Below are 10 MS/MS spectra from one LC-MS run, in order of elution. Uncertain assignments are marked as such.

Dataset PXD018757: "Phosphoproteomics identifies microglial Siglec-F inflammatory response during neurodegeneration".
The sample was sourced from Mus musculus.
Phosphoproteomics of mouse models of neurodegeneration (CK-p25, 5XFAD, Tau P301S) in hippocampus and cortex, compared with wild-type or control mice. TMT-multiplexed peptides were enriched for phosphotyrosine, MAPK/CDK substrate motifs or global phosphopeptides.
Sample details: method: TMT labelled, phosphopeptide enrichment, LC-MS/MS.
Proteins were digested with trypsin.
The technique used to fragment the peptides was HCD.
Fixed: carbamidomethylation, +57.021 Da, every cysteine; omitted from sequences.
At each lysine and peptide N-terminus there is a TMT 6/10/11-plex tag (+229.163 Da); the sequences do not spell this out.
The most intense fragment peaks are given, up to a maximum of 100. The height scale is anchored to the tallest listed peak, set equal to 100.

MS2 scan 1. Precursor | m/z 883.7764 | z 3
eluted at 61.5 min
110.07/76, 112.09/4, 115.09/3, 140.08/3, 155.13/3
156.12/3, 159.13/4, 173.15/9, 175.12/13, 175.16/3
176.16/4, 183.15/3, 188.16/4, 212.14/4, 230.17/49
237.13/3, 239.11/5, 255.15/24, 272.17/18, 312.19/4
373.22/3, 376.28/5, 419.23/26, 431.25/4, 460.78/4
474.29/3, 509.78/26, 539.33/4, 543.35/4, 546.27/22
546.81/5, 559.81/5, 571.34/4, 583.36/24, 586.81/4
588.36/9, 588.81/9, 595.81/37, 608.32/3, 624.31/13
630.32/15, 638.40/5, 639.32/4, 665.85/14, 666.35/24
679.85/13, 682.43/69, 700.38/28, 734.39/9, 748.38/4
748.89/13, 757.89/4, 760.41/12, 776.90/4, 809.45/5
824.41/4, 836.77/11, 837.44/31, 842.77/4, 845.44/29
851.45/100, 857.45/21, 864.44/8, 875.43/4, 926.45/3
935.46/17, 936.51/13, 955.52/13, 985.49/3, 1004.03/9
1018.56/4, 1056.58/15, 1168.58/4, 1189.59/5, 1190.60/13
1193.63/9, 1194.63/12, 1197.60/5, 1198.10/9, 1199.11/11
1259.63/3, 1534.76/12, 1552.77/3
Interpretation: SNDKDGDS[Phospho]VHTASDVPLTPR (prob. 99%)
Formula: C102[13C]8H180N29[15N]2O42P; Explained intensity: 47%; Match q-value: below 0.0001
Marked peaks:
  175.12 y1
  272.17 y2
  373.22 y3
  583.36 y5
  682.43 y6
  955.52 y9
  1056.58 y10
  1193.63 y11
  431.25 b2
  546.27 b3
  1018.56 b5
  509.78 b5^2+
  595.81 b7^2+
  255.15 y2-NH3
  586.81 b7-H2O^2+
  1259.63 b8-H3PO4
  630.32 b8-H3PO4^2+
  679.85 b9-H3PO4^2+
  748.38 b10-H3PO4^2+
  935.46 b14-H3PO4^2+
  237.13 int(VH)
  239.11 int(HT)
  312.19 int(PLT)
  110.07 Imm-H
  112.09 Imm-R-NH3
  230.17 cleaved tag
  1194.63 y11 isotope

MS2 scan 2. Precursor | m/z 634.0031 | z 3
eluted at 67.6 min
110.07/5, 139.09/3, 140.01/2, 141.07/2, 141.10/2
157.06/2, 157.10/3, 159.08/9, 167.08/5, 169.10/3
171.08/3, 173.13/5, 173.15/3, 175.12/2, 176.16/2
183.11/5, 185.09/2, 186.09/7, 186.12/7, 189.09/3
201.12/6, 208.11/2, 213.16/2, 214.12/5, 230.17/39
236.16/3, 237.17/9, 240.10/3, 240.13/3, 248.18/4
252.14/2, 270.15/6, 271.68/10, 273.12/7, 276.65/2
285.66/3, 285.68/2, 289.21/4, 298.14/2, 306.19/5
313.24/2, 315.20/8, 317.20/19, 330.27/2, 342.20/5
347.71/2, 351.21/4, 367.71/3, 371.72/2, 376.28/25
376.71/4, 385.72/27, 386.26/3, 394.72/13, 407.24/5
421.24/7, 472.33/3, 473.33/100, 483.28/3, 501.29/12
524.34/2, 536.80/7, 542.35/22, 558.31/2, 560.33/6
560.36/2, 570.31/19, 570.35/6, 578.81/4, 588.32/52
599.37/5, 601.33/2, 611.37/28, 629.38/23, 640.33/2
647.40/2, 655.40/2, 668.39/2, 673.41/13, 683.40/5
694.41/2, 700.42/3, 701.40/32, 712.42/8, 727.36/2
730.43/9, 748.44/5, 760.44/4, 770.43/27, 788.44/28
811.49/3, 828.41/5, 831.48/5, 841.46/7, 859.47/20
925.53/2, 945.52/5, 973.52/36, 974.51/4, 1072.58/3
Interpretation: SPSSLSANVTSS[Phospho]PK (prob. 98%)
Formula: C72[13C]8H137N18[15N]2O30P; Explained intensity: 73%; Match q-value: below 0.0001
Marked peaks:
  376.28 y1
  473.33 y2
  237.17 y2^2+
  640.33 y3
  727.36 y4
  828.41 y5
  317.20 b1
  501.29 b3
  588.32 b4
  701.40 b5
  788.44 b6
  859.47 b7
  973.52 b8
  1072.58 b9
  542.35 y3-H3PO4
  271.68 y3-H3PO4^2+
  629.38 y4-H3PO4
  315.20 y4-H3PO4^2+
  730.43 y5-H3PO4
  483.28 b3-H2O
  570.31 b4-H2O
  683.40 b5-H2O
  770.43 b6-H2O
  841.46 b7-H2O
  289.21 a1
  386.26 a2
  560.33 a4
  673.41 a5
  760.44 a6
  831.48 a7
  945.52 a8
  141.07 int(SA-H2O)
  157.10 int(PS-CO)
  159.08 int(SA)
  167.08 int(PS-H2O)
  171.08 int(TS-H2O)
  173.13 int(SL-CO)
  183.11 int(SL-H2O)
  185.09 int(PS)
  186.09 int(AN)
  186.12 int(NV-CO)
  189.09 int(TS)
  201.12 int(SL)
  214.12 int(NV)
  273.12 int(SAN)
  230.17 cleaved tag

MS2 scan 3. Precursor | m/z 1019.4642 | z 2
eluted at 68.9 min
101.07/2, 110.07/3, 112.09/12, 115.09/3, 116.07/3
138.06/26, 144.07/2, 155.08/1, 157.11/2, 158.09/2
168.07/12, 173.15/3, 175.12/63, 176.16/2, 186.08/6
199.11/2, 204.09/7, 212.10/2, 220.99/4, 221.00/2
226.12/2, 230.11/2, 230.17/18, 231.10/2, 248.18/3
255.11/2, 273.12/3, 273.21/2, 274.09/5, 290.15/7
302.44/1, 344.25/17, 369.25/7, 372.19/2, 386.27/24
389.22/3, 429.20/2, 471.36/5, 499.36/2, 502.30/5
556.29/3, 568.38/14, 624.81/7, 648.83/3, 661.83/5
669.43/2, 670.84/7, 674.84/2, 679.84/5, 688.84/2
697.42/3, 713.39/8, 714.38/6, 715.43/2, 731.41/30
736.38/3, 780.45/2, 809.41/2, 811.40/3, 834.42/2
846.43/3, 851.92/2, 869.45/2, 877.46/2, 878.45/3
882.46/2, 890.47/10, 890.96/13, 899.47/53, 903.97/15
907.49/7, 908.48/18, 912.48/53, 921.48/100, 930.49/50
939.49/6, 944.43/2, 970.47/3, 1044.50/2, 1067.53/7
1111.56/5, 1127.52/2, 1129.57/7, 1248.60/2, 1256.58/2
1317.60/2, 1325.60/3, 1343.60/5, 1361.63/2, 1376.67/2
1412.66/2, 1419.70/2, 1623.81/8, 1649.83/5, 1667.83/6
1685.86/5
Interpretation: RISET[Phospho]S[Phospho]EDQTLVDR (prob. 60%); or RIS[Phospho]ETS[Phospho]EDQTLVDR (prob. 30%); or RIS[Phospho]ET[Phospho]SEDQTLVDR (prob. 5%)
Marked peaks (top candidate):
  175.12 y1
  290.15 y2
  389.22 y3
  502.30 y4
  731.41 y6
  846.43 y7
  386.27 b1
  499.36 b2
  715.43 b4
  157.11 y1-H2O
  158.09 y1-NH3
  273.12 y2-NH3
  372.19 y3-NH3
  713.39 y6-H2O
  714.38 y6-NH3
  1044.50 y9-H3PO4
  568.38 b3-H2O
  697.42 b4-H2O
  471.36 a2
  970.47 precursor-H3PO4^2+
  101.07 Imm-Q
  112.09 Imm-R-NH3
  230.17 cleaved tag

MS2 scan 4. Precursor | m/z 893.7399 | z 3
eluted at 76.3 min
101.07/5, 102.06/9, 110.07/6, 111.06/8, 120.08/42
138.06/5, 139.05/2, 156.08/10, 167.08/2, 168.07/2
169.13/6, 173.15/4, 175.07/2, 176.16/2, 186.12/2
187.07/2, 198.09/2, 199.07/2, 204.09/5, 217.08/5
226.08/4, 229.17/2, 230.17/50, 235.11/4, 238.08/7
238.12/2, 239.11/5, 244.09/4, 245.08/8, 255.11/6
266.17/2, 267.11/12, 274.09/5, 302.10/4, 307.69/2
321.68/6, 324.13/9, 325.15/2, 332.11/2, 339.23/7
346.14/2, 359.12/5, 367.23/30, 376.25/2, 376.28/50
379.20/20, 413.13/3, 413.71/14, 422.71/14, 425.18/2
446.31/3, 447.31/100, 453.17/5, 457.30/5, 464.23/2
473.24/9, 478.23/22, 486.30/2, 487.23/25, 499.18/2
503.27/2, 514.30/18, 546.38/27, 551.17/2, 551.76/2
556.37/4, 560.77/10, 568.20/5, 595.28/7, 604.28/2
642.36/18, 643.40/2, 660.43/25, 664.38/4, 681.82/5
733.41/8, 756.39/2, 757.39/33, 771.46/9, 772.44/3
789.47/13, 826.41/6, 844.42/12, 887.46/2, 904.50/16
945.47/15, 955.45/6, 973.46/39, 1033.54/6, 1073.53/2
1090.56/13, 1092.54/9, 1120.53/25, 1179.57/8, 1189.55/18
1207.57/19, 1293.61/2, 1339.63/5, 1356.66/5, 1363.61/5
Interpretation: HFQDSEFSSS[Phospho]QGEDENVAK (prob. 55%); or HFQDSEFSS[Phospho]SQGEDENVAK (prob. 30%); or HFQDSEFS[Phospho]SSQGEDENVAK (prob. 10%)
Marked peaks (top candidate):
  376.28 y1
  447.31 y2
  546.38 y3
  660.43 y4
  789.47 y5
  904.50 y6
  1033.54 y7
  1090.56 y8
  367.23 b1
  514.30 b2
  642.36 b3
  321.68 b3^2+
  757.39 b4
  379.20 b4^2+
  844.42 b5
  422.71 b5^2+
  973.46 b6
  487.23 b6^2+
  1120.53 b7
  560.77 b7^2+
  1207.57 b8
  604.28 b8^2+
  643.40 y4-NH3
  771.46 y5-H2O
  772.44 y5-NH3
  887.46 y6-NH3
  1073.53 y8-NH3
  826.41 b5-H2O
  413.71 b5-H2O^2+
  955.45 b6-H2O
  478.23 b6-H2O^2+
  551.76 b7-H2O^2+
  1189.55 b8-H2O
  595.28 b8-H2O^2+
  1363.61 b10-H3PO4
  339.23 a1
  486.30 a2
  945.47 a6
  1092.54 a7
  1179.57 a8
  175.07 int(SS)
  187.07 int(GE)
  199.07 int(SE-H2O)
  217.08 int(SE)
  235.11 int(FS)
  244.09 int(QD)
  245.08 int(ED)
  302.10 int(GED)
  332.11 int(DSE)
  359.12 int(DEN)
  101.07 Imm-Q
  102.06 Imm-E
  110.07 Imm-H
  120.08 Imm-F
  230.17 cleaved tag

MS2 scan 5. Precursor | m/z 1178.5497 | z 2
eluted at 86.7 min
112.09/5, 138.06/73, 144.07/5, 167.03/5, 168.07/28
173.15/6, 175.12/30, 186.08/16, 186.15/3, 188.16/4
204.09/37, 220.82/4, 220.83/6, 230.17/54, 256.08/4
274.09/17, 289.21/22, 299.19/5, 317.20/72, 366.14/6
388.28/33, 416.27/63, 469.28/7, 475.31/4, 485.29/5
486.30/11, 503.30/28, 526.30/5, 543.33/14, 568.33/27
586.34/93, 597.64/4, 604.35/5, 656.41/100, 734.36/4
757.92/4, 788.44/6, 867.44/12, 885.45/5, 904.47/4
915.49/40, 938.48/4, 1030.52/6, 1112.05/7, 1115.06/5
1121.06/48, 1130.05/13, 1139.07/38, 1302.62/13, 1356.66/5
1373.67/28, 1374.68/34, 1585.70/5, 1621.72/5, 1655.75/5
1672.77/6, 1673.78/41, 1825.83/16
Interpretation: SVST[Phospho]PSDAGSQDSGDLGPLTR (prob. 90%); or SVSTPS[Phospho]DAGSQDSGDLGPLTR (prob. 10%)
Formula: C90[13C]4H156N26[15N]O41P; Explained intensity: 59%; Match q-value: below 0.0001
Marked peaks (top candidate):
  175.12 y1
  486.30 y4
  543.33 y5
  656.41 y6
  915.49 y9
  1030.52 y10
  1302.62 y13
  1373.67 y14
  1672.77 y17
  317.20 b1
  416.27 b2
  503.30 b3
  469.28 y4-NH3
  526.30 y5-NH3
  1655.75 y17-NH3
  485.29 b3-H2O
  586.34 b4-H3PO4
  885.45 b7-H3PO4
  289.21 a1
  388.28 a2
  475.31 a3
  112.09 Imm-R-NH3
  230.17 cleaved tag
  1374.68 y14 isotope

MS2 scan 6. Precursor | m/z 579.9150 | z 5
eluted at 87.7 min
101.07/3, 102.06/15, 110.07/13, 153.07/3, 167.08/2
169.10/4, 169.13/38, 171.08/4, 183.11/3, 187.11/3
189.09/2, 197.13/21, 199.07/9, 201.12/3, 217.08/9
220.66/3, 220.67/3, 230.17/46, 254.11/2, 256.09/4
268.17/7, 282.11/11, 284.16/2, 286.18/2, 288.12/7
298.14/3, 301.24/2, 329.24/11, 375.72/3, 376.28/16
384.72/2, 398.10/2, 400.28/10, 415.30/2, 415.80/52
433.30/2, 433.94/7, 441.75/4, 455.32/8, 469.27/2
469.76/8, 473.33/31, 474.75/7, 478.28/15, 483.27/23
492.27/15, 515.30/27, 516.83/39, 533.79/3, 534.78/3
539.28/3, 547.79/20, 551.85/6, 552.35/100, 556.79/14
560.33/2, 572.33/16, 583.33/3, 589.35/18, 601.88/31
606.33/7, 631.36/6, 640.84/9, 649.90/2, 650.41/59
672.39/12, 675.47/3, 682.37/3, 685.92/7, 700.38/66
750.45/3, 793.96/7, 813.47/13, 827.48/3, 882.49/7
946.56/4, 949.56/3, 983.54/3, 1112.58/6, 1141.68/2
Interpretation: VADGQIS[Phospho]TEVSEAPVASDKPK (prob. 90%); or VADGQIST[Phospho]EVSEAPVASDKPK (prob. 10%)
Formula: C114[13C]12H211N27[15N]3O44P; Explained intensity: 75%; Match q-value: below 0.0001
Marked peaks (top candidate):
  376.28 y1
  473.33 y2
  415.80 y3^2+
  516.83 y5^2+
  552.35 y6^2+
  601.88 y7^2+
  650.41 y8^2+
  433.94 y8^3+
  685.92 y9^2+
  750.45 y10^2+
  793.96 y11^2+
  329.24 b1
  400.28 b2
  515.30 b3
  572.33 b4
  700.38 b5
  813.47 b6
  455.32 y2-H2O
  682.37 b5-H2O
  882.49 b7-H3PO4
  983.54 b8-H3PO4
  1112.58 b9-H3PO4
  301.24 a1
  672.39 a5
  169.10 int(AP)
  169.13 int(PV-CO)
  187.11 int(VS)
  189.09 int(SE-CO)
  197.13 int(PV)
  199.07 int(SE-H2O)
  217.08 int(SE)
  268.17 int(APV)
  288.12 int(SEA)
  298.14 int(EAP)
  398.10 int(S[Phospho]TE)
  560.33 int(SDK)
  631.36 int(ASDK)
  827.48 int(PVASDK)
  101.07 Imm-Q
  102.06 Imm-E
  230.17 cleaved tag

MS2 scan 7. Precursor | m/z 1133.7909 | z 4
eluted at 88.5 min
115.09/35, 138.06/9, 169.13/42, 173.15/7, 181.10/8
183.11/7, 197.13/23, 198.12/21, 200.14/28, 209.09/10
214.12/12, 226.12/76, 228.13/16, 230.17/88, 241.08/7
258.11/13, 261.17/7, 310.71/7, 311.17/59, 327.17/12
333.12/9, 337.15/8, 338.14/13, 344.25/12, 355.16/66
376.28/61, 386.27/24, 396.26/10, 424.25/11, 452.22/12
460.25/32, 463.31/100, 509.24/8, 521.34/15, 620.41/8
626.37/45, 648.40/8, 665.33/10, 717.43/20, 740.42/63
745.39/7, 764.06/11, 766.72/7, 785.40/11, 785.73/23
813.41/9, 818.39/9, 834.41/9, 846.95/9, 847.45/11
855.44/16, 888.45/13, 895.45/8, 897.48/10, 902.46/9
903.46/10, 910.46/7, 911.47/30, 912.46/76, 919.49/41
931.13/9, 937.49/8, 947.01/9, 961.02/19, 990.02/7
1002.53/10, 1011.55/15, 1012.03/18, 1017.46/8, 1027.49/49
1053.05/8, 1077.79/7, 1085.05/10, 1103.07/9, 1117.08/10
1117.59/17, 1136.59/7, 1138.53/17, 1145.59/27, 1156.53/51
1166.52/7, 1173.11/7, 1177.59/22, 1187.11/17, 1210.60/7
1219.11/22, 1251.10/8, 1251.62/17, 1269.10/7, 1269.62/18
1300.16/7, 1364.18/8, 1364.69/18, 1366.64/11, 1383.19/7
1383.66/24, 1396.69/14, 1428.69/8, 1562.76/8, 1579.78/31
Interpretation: RYVS[Phospho]SDGTEKEEVTM[Oxidation]QGM[Oxidation]PQEPVNIEDGDNYSK (prob. 70%); or RYVSS[Phospho]DGTEKEEVTM[Oxidation]QGM[Oxidation]PQEPVNIEDGDNYSK (prob. 30%)
Marked peaks (top candidate):
  376.28 y1
  463.31 y2
  626.37 y3
  740.42 y4
  855.44 y5
  912.46 y6
  1027.49 y7
  1156.53 y8
  1269.62 y9
  1383.66 y10
  1579.78 y12
  386.27 b1
  648.40 b3
  1017.46 b6
  509.24 b6^2+
  1138.53 y8-H2O
  1251.62 y9-H2O
  1366.64 y10-NH3
  1562.76 y12-NH3
  717.43 b4-H3PO4
  919.49 b6-H3PO4
  460.25 b6-H3PO4^2+
  846.95 b11-H3PO4^2+
  911.47 b12-H3PO4^2+
  961.02 b13-H3PO4^2+
  1085.05 b15-H3PO4^2+
  1177.59 b17-H3PO4^2+
  1251.10 b18-H3PO4^2+
  521.34 a2
  620.41 a3
  169.13 int(PV-CO)
  197.13 int(PV)
  198.12 int(PQ-CO)
  200.14 int(NI-CO)
  214.12 int(VN)
  226.12 int(PQ)
  228.13 int(NI)
  258.11 int(QE)
  311.17 int(PVN)
  333.12 int(M[Oxidation]QG)
  337.15 int(PQE-H2O)
  355.16 int(PQE)
  424.25 int(PVNI)
  452.22 int(PQEP)
  665.33 int(PQEPVN)
  230.17 cleaved tag
  847.45 b11-H3PO4^2+ isotope

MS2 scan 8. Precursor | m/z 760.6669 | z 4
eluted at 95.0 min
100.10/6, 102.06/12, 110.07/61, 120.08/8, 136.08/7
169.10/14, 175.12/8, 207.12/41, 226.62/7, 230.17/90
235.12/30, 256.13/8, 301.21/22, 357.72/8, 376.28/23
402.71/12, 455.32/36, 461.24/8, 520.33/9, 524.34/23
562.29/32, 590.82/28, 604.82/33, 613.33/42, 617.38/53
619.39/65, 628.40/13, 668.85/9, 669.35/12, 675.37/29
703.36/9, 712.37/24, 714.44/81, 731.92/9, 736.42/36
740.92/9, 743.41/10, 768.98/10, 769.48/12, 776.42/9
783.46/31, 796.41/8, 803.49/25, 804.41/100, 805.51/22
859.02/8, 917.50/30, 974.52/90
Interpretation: ACTLELGPHQSPALPKS[Phospho]PPGSK (prob. 98%)
Formula: C123[13C]12H223N31[15N]3O40PS; Explained intensity: 79%; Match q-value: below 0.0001
Marked peaks:
  376.28 y1
  520.33 y3
  617.38 y4
  714.44 y5
  357.72 y5^2+
  301.21 b1
  461.24 b2
  562.29 b3
  675.37 b4
  804.41 b5
  917.50 b6
  974.52 b7
  604.82 b9^2+
  668.85 b10^2+
  712.37 b11^2+
  796.41 b13^2+
  783.46 y6-H3PO4
  619.39 y8-H3PO4^2+
  803.49 y12-H3PO4^2+
  703.36 b11-H2O^2+
  776.42 a5
  169.10 int(PA)
  207.12 int(PH-CO)
  235.12 int(PH)
  256.13 int(SPA)
  455.32 int(PK)
  102.06 Imm-E
  110.07 Imm-H
  230.17 cleaved tag
  669.35 b10^2+ isotope

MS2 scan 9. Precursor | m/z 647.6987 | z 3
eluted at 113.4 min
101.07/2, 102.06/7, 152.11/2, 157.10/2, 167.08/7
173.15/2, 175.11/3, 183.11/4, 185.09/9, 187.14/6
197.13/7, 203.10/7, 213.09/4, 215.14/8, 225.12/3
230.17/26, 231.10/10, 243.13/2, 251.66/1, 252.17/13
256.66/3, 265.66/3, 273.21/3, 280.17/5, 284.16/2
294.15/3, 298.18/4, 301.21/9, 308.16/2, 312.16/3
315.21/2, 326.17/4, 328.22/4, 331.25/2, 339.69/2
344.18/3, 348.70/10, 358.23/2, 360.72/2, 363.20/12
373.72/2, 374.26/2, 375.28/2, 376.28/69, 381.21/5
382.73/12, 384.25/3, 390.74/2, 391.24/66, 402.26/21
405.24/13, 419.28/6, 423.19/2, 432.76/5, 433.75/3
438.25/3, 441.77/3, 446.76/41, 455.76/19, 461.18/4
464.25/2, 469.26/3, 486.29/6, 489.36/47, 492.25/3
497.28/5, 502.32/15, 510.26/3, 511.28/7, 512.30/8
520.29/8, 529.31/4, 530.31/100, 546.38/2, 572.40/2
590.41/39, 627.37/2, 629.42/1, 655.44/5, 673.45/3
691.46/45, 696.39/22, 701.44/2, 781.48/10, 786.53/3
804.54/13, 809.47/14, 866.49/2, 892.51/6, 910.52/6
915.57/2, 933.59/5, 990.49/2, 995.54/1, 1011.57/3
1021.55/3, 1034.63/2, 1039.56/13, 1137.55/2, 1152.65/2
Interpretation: ATQPS[Phospho]LTELTTLK (prob. 99%)
Formula: C77[13C]8H148N17[15N]2O29P; Explained intensity: 61%; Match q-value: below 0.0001
Marked peaks:
  376.28 y1
  489.36 y2
  590.41 y3
  691.46 y4
  804.54 y5
  933.59 y6
  1034.63 y7
  301.21 b1
  402.26 b2
  530.31 b3
  627.37 b4
  1137.55 b8
  572.40 y3-H2O
  673.45 y4-H2O
  786.53 y5-H2O
  915.57 y6-H2O
  384.25 b2-H2O
  512.30 b3-H2O
  696.39 b5-H3PO4
  809.47 b6-H3PO4
  910.52 b7-H3PO4
  990.49 b7-H2O
  1039.56 b8-H3PO4
  1152.65 b9-H3PO4
  273.21 a1
  374.26 a2
  502.32 a3
  175.11 int(TT-CO)
  185.09 int(TT-H2O)
  187.14 int(LT-CO)
  197.13 int(LT-H2O)
  203.10 int(TT)
  213.09 int(TE-H2O)
  215.14 int(LT)
  225.12 int(EL-H2O)
  231.10 int(TE)
  243.13 int(EL)
  326.17 int(LTE-H2O)
  344.18 int(LTE)
  101.07 Imm-Q
  102.06 Imm-E
  230.17 cleaved tag

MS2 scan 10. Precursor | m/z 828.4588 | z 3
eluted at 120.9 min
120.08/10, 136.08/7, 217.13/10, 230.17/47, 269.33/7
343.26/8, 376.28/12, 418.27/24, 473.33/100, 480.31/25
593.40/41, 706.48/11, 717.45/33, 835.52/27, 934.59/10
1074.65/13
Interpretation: LHIIEVGT[Phospho]PPTGNQPFPK (prob. 85%); or LHIIEVGTPPT[Phospho]GNQPFPK (prob. 10%)
Formula: C106[13C]8H182N25[15N]2O32P; Explained intensity: 94%; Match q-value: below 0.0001
Marked peaks (top candidate):
  376.28 y1
  473.33 y2
  717.45 y4
  343.26 b1
  480.31 b2
  593.40 b3
  706.48 b4
  835.52 b5
  418.27 b5^2+
  934.59 b6
  1074.65 b8-H3PO4
  120.08 Imm-F
  230.17 cleaved tag